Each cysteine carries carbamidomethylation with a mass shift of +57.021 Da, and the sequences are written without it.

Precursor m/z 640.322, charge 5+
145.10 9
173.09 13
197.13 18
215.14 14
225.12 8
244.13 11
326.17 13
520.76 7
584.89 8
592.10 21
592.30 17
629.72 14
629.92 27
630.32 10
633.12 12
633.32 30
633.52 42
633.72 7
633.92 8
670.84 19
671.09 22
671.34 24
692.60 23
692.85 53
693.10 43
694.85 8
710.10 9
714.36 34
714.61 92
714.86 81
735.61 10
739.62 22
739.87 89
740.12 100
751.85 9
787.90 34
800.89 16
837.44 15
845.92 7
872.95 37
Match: ELTSSGGPTKFEIHIVAQFDNHNSQVWR
Confidence in the match: 60%
Observed mass: 3196.574 Da
Ion assignments:
  520.76 y8++
  800.89 y13++
  225.12 b2-H2O
  326.17 b3-H2O
  215.14 a2

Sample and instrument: Sample source (organism): Homo sapiens. Protein cleavage by trypsin. Peptide fragmentation: HCD.